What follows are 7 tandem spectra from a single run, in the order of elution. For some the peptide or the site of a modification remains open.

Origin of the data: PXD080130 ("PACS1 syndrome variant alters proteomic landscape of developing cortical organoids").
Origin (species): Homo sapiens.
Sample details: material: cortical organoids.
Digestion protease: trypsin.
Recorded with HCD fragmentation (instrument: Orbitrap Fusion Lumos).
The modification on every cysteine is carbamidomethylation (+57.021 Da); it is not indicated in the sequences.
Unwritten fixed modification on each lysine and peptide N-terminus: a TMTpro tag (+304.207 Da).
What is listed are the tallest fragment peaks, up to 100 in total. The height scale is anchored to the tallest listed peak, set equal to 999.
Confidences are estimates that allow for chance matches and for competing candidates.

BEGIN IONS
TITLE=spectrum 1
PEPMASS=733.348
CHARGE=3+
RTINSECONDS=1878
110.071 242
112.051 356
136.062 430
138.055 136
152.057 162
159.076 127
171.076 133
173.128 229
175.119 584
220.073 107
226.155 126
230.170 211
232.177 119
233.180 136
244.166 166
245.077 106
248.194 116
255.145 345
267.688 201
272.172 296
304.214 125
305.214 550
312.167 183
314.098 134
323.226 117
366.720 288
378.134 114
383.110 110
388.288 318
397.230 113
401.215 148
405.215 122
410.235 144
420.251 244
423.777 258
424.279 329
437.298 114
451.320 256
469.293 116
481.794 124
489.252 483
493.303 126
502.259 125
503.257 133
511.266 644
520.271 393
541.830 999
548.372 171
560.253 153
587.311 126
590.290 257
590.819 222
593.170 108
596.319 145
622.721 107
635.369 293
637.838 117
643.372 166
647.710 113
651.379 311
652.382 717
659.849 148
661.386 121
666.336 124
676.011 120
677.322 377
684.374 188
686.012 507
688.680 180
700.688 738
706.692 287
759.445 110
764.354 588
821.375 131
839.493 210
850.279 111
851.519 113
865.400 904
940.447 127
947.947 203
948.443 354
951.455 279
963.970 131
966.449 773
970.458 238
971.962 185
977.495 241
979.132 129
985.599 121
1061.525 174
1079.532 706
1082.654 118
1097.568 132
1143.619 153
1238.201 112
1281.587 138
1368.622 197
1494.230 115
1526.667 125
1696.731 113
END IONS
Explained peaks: 175.12 is y1+ +R, 272.17 is y2+ +P, 503.26 is y5+ +SSG, 590.29 is y6+ +S, 677.32 is y7+ +S, 764.35 is y8+ +S, 865.40 is y9+ +T, 966.45 is y10+ +T, 1079.53 is y11+ +L, 1281.59 is y13+ +SD, 1368.62 is y14+ +S, 560.25 is b7++, 255.15 is y2-NH3+, 312.17 is y3-NH3+, 948.44 is y10-H2O+, 1061.53 is y11-H2O+, 366.72 is b4-H3PO4++, 410.24 is b5-H3PO4++, 511.27 is b7-H3PO4++, 700.69 is precursor-H3PO4+++, 305.21 is tag ion
Assignment: RTTS[Phospho]SSDLTTSSSSSGPR (70%) or RTT[Phospho]SSSDLTTSSSSSGPR (15%) or RT[Phospho]TSSSDLTTSSSSSGPR (10%)
These differ only in where the modification sits.

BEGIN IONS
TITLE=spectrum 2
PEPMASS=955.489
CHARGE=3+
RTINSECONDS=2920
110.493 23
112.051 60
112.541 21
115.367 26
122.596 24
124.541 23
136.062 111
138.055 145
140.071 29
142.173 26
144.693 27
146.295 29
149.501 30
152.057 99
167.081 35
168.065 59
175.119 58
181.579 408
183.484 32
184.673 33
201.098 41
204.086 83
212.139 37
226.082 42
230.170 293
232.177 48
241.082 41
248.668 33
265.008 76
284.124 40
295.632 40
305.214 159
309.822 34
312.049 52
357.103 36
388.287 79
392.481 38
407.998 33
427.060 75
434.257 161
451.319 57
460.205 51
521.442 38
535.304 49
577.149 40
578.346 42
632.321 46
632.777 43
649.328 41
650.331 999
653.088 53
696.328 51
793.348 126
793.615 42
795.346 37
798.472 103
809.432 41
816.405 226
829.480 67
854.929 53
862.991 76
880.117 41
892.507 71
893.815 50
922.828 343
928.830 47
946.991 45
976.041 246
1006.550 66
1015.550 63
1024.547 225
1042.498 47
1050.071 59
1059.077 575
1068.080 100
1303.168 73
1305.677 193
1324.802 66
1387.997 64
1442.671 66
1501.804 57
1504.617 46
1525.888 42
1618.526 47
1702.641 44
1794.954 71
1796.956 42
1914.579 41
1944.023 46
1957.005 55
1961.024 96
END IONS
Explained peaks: 460.21 is y4+, 892.51 is y5+ +K, 1324.80 is y6+ +K, 798.47 is y8++ +RD, 862.99 is y9++ +E, 976.04 is y11++ +PE, 434.26 is b1+ +E, 535.30 is b2+ +T, 650.33 is b3+ +D, 1059.08 is y13-H3PO4++, 632.32 is b3-H2O+, 816.41 is b5-H3PO4+, 1042.50 is b7-H3PO4+, 1442.67 is b10-H3PO4+, 922.83 is precursor-H3PO4+++, 305.21 is tag ion
Assignment: ETDPS[Phospho]PEERDKKPQES (99%)

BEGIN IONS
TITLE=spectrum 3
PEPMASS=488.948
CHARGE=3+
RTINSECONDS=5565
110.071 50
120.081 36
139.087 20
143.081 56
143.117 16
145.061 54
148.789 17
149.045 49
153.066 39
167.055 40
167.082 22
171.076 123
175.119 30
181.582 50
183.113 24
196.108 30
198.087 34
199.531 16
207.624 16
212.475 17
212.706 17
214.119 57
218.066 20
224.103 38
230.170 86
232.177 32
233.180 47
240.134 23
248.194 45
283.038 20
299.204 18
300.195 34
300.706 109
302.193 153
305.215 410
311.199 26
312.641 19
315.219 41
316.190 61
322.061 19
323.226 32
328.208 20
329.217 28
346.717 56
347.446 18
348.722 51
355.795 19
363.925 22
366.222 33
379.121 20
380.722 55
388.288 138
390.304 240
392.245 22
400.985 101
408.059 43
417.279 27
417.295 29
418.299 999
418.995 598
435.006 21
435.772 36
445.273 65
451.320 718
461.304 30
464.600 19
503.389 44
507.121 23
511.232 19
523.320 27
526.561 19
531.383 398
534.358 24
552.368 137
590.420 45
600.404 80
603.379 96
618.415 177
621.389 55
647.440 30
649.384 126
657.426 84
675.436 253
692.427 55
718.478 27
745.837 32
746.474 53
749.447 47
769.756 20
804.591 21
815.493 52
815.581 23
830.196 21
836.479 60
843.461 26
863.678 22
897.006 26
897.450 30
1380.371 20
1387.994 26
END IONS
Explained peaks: 451.32 is y1+ +K, 552.37 is y2+ +T, 418.30 is b1+ +L, 531.38 is b2+ +L, 618.42 is b3+ +S, 675.44 is b4+ +G, 746.47 is b5+ +A, 534.36 is y2-H2O+, 621.39 is y3-H3PO4+, 311.20 is y3-H3PO4++, 692.43 is y4-H3PO4+, 346.72 is y4-H3PO4++, 749.45 is y5-H3PO4+, 836.48 is y6-H3PO4+, 600.40 is b3-H2O+, 657.43 is b4-H2O+, 815.49 is b6-H3PO4+, 390.30 is a1+, 503.39 is a2+, 590.42 is a3+, 647.44 is a4+, 718.48 is a5+, 145.06 is internal-SG, 305.22 is tag ion
Assignment: LLSGAS[Phospho]TK (99%)

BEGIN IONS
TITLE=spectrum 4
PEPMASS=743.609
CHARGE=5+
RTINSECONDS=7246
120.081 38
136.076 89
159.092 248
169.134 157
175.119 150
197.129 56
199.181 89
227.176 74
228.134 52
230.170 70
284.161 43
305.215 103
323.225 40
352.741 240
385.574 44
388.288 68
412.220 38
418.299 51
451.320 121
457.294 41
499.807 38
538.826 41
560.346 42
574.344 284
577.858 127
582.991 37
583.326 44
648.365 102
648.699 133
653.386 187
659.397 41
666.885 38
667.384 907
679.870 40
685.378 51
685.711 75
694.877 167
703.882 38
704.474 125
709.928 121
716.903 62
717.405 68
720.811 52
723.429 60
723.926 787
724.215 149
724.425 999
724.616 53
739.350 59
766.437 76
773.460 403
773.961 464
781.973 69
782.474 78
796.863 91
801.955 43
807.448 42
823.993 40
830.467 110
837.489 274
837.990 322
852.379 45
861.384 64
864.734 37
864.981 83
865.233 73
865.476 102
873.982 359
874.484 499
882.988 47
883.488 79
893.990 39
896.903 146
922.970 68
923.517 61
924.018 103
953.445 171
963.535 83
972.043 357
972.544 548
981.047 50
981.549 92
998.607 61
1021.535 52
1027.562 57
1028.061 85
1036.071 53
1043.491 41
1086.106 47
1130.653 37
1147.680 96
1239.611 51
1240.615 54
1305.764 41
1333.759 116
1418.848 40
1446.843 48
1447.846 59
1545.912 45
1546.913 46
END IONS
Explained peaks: 175.12 is y1+ +R, 704.47 is y3+ +PK, 352.74 is y3++, 922.97 is y14++, 418.30 is b1+ +L, 457.29 is b5++, 538.83 is b6++ +Y, 1147.68 is b7+ +A, 574.34 is b7++, 1333.76 is b8+ +W, 667.38 is b8++, 1446.84 is b9+ +I, 723.93 is b9++, 1545.91 is b10+ +V, 773.46 is b10++, 837.49 is b11++ +Q, 998.61 is y7-H3PO4+, 499.81 is y7-H3PO4++, 577.86 is y8-H3PO4++, 716.90 is y10-H3PO4++, 766.44 is y11-H3PO4++, 801.96 is y12-H3PO4++, 830.47 is y13-H3PO4++, 873.98 is y14-H3PO4++, 923.52 is y15-H3PO4++, 972.04 is y16-H3PO4++, 1036.07 is y17-H3PO4++, 1130.65 is b7-NH3+, 1305.76 is a8+, 1418.85 is a9+, 169.13 is internal-PV-CO, 197.13 is internal-PV, 228.13 is internal-VQ, 284.16 is internal-PVS, 412.22 is internal-QPVS, 136.08 is imm(Y), 159.09 is imm(W), 305.22 is tag ion, 717.41 is y10-H3PO4++ 13C, 724.43 is b9++ 13C, 773.96 is b10++ 13C, 837.99 is b11++ 13C, 874.48 is y14-H3PO4++ 13C, 924.02 is y15-H3PO4++ 13C, 972.54 is y16-H3PO4++ 13C, 1447.85 is b9+ 13C, 1546.91 is b10+ 13C
Assignment: LIRPEYAWIVQPVSGAVYDRPGAS[Phospho]PKR (99%)

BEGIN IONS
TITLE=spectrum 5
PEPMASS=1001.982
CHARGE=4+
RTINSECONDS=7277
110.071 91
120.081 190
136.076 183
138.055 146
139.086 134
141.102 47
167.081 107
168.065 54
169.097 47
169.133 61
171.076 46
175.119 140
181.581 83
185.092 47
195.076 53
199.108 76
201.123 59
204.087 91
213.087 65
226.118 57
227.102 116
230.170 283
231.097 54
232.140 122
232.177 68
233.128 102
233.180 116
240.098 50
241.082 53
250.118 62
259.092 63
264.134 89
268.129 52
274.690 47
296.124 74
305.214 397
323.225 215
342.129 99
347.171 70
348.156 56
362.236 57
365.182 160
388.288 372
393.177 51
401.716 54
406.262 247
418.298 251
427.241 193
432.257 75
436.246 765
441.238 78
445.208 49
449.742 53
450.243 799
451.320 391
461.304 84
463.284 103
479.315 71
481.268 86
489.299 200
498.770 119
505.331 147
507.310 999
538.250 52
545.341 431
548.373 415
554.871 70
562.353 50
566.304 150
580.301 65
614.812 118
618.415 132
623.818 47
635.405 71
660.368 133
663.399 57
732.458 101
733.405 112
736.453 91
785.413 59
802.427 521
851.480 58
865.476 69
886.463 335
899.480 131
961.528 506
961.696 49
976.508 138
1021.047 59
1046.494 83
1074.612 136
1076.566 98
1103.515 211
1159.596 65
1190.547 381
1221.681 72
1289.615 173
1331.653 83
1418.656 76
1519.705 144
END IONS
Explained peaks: 175.12 is y1+ +R, 232.14 is y2+ +G, 432.26 is y4+ +TV, 545.34 is y5+ +L, 660.37 is y6+ +D, 886.46 is y8+ +PE, 1046.49 is y9+ +C, 1103.52 is y10+ +G, 1190.55 is y11+ +S, 1289.62 is y12+ +V, 1418.66 is y13+ +E, 1519.71 is y14+ +T, 976.51 is y15++ +K, 1076.57 is y17++ +SI, 406.26 is b1+ +T, 507.31 is b2+ +T, 733.41 is b4+ +PE, 489.30 is b2-H2O+, 802.43 is b5-H3PO4+, 899.48 is b6-H3PO4+, 1159.60 is b8-H3PO4+, 479.32 is a2+, 342.13 is internal-PED, 348.16 is internal-PYS, 445.21 is internal-PPYS, 663.40 is internal-KTE, 136.08 is imm(Y), 305.21 is tag ion
Assignment: TTPES[Phospho]PPYSSGSYDSIKTEVSGCPEDLTVGR (99%)

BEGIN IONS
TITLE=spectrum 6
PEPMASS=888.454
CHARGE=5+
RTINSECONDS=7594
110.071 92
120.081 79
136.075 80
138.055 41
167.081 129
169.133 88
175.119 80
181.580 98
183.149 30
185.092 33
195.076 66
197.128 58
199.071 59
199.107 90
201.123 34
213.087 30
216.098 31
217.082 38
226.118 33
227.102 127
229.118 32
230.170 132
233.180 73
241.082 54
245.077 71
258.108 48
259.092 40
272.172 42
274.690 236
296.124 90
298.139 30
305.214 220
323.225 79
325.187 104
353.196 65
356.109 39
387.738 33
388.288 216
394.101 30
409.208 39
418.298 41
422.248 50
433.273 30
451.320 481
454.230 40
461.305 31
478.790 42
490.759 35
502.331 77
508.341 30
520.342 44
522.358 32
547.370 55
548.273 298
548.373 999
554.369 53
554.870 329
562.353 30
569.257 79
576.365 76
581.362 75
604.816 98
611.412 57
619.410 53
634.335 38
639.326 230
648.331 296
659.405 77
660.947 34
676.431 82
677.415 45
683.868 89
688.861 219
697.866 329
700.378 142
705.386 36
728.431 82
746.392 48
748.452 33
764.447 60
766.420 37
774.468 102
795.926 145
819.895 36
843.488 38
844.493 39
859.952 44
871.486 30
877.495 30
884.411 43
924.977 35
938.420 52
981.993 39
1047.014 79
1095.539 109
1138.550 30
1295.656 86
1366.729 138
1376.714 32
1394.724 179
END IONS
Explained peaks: 451.32 is y1+ +K, 548.37 is y2+ +P, 274.69 is y2++, 677.42 is y3+ +E, 774.47 is y4+ +P, 387.74 is y4++, 705.39 is b3+ +RED, 353.20 is b3++, 490.76 is b5++ +FQ, 1095.54 is b6+ +D, 548.27 is b6++, 604.82 is b7++ +I, 1295.66 is b8+ +S, 648.33 is b8++, 1394.72 is b9+ +V, 697.87 is b9++, 746.39 is b10++ +P, 795.93 is b11++ +V, 859.95 is b12++ +Q, 981.99 is b14++ +ED, 659.41 is y3-H2O+, 843.49 is y5-H3PO4+, 422.25 is y5-H3PO4++, 478.79 is y6-H3PO4++, 639.33 is b8-H2O++, 1376.71 is b9-H2O+, 688.86 is b9-H2O++, 1366.73 is a9+, 169.13 is internal-VP-CO, 197.13 is internal-VP, 199.07 is internal-ES-H2O, 199.11 is internal-PE-CO, 201.12 is internal-IS, 217.08 is internal-ES, 227.10 is internal-PE, 229.12 is internal-DI, 241.08 is internal-EE-H2O, 245.08 is internal-ED, 258.11 is internal-QE, 259.09 is internal-EE, 325.19 is internal-PVQ, 394.10 is internal-S[Phospho]PE, 454.23 is internal-PVQE, 502.33 is internal-SK-H2O, 520.34 is internal-SK, 569.26 is internal-PVQED, 619.41 is internal-SKV, 748.45 is internal-SKVE, 120.08 is imm(F), 305.21 is tag ion, 844.49 is y5-H3PO4+ 13C
Assignment: REDFQDISVPVQEDELSKVEESSEIS[Phospho]PEPK (95%)

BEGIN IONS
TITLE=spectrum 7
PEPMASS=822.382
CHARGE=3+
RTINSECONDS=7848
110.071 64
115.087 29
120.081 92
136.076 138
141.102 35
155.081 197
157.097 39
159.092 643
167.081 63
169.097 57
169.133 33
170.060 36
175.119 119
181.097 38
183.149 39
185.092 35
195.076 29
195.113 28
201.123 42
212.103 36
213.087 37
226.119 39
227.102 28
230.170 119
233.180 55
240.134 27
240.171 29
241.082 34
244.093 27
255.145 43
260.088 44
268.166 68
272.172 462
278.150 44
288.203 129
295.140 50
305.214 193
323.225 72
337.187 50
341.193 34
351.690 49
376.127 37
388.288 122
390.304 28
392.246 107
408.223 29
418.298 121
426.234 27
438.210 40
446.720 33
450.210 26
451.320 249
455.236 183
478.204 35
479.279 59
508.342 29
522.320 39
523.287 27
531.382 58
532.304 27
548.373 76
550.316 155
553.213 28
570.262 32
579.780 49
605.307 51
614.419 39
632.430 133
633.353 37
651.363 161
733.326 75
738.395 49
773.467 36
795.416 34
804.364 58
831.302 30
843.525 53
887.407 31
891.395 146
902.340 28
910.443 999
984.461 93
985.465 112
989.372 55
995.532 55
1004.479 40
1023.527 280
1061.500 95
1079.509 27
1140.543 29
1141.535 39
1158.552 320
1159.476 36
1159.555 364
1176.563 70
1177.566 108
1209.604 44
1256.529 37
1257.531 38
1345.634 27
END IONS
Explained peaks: 175.12 is y1+ +R, 272.17 is y2+ +P, 553.21 is y4+ +NS[Phospho], 831.30 is y6+ +YD, 902.34 is y7+ +A, 989.37 is y8+ +S, 1159.48 is y10+ +GL, 1256.53 is y11+ +P, 392.25 is b1+ +S, 479.28 is b2+ +S, 550.32 is b3+ +A, 651.36 is b4+ +T, 738.40 is b5+ +S, 795.42 is b6+ +G, 910.44 is b7+ +D, 1023.53 is b8+ +I, 1209.60 is b9+ +W, 255.15 is y2-NH3+, 341.19 is y3-H3PO4+, 455.24 is y4-H3PO4+, 570.26 is y5-H3PO4+, 733.33 is y6-H3PO4+, 804.36 is y7-H3PO4+, 891.40 is y8-H3PO4+, 1004.48 is y9-H3PO4+, 1061.50 is y10-H3PO4+, 1158.55 is y11-H3PO4+, 579.78 is y11-H3PO4++, 532.30 is b3-H2O+, 633.35 is b4-H2O+, 522.32 is a3+, 995.53 is a8+, 155.08 is internal-PG, 201.12 is internal-LS, 260.09 is internal-SGD, 268.17 is internal-PGL, 426.23 is internal-PGLSA, 136.08 is imm(Y), 159.09 is imm(W), 305.21 is tag ion, 1159.56 is y11-H3PO4+ 13C, 1257.53 is y11+ 13C
Assignment: SSATSGDIWPGLSAYDNS[Phospho]PR (99%)